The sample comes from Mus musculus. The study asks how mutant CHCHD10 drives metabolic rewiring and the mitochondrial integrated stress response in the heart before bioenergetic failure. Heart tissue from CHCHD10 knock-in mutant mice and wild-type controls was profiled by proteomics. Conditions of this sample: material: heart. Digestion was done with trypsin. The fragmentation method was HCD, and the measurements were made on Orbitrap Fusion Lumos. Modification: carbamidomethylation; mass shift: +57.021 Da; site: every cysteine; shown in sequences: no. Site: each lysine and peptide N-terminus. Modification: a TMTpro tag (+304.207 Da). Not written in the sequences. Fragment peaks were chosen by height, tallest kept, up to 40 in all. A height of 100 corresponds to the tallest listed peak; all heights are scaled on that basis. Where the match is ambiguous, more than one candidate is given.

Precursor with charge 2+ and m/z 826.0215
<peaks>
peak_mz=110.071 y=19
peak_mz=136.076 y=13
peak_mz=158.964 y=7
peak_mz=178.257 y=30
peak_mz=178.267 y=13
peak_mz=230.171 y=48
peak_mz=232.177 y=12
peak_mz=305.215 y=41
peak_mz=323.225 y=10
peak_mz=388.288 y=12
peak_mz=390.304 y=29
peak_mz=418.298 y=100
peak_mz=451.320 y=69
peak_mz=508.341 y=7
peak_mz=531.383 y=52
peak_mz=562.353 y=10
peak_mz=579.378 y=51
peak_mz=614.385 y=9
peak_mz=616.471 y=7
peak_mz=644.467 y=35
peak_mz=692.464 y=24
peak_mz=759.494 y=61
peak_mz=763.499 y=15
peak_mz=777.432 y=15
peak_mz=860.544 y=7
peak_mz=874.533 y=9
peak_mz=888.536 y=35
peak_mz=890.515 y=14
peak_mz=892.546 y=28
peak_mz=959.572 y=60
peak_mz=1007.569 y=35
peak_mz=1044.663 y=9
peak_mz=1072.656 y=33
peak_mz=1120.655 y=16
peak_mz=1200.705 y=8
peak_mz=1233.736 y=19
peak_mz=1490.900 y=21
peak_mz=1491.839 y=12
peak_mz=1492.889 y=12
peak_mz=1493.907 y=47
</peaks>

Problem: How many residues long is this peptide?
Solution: 9 residues long.

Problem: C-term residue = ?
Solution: Lysine, symbol K.

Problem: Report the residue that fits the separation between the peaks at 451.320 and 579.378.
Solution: The step is 128.058; glutamine (Q) has residue mass 128.059 and matches it.

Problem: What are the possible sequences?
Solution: LLIDEAIQK
Estimated confidence: very strong
Close rivals: nothing close

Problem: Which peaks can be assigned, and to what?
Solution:
451.320 y1
579.378 y2
692.464 y3
763.499 y4
892.546 y5
1007.569 y6
1120.655 y7
1233.736 y8
418.298 b1
531.383 b2
644.467 b3
759.494 b4
888.536 b5
959.572 b6
1072.656 b7
1200.705 b8
562.353 y2-NH3
874.533 y5-H2O
390.304 a1
616.471 a3
860.544 a5
1044.663 a7
305.215 tag ion

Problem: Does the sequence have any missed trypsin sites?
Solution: None.

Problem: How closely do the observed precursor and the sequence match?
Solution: Compared with the calculated m/z (826.0179), the error amounts to +4.3 ppm.

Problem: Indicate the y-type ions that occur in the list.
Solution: y1, y2, y3, y4, y5, y6, y7 and y8.

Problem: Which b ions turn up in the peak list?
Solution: b1, b2, b3, b4, b5, b6, b7 and b8.